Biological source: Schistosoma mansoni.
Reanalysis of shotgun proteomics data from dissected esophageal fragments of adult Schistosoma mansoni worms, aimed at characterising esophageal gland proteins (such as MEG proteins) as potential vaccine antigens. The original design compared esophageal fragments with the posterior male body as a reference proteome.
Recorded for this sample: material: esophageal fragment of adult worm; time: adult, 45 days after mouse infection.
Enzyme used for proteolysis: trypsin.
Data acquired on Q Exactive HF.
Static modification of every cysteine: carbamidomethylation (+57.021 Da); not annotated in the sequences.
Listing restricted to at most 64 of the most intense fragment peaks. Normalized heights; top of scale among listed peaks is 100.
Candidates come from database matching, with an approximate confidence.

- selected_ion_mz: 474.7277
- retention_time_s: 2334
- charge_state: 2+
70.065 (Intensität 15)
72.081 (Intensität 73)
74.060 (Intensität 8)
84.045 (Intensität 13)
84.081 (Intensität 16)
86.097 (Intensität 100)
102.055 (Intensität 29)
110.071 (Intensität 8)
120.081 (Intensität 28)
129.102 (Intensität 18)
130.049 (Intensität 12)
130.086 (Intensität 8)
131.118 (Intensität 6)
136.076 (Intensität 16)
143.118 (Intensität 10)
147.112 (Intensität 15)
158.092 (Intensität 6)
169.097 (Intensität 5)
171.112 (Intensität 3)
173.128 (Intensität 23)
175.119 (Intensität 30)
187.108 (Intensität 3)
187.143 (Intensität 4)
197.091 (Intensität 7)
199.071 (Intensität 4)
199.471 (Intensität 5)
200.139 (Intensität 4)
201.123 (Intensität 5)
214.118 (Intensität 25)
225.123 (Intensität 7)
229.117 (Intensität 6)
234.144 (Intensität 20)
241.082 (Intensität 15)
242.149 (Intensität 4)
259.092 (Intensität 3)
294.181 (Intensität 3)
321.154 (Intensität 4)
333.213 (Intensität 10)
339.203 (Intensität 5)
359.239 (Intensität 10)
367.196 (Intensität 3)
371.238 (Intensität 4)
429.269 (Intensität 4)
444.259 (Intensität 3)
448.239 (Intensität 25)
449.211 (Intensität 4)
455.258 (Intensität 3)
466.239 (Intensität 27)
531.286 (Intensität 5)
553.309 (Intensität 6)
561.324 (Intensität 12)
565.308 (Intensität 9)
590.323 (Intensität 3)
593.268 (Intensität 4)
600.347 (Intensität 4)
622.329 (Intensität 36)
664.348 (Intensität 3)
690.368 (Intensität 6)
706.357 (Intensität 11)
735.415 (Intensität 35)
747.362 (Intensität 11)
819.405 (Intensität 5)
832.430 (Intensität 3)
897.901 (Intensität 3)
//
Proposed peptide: [+42.0106]-SEEIDVSK
Confidence: near certain
PTMs: acetylation on the N-terminus; Molecular formula: C39H65N9O18; Calculated mass: 947.4448 Da; Precursor error: -4.1 ppm; Share of listed intensity explained: 49%; Bond coverage: 7 of 7; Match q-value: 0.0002; From protein: Uncharacterized protein (A0A5K4FCX7); Order not fixed by the main ion series: none
What each peak is: 72.081 Imm-V | 84.045 Imm-E-H2O | 84.081 Imm-K-NH3 | 86.097 Imm-L/I | 102.055 a1+ | 129.102 y1-H2O+ | 130.049 b1+ | 130.086 y1-NH3+ | 147.112 y1+ | 169.097 internal VS-H2O | 187.108 internal VS | 201.123 internal ID-CO | 229.117 internal ID | 234.144 y2+ | 241.082 b2-H2O+ | 259.092 b2+ | 333.213 y3+ | 448.239 y4+ | 561.324 y5+ | 690.368 y6+ | 819.405 y7+
Probable co-eluting peptide: VNLGVGAYR, charge 2, m/z 474.77; its peaks: 175.119 y1+ | 214.118 b2+ | 466.239 y4+ | 565.308 y5+ | 622.329 y6+ | 735.415 y7+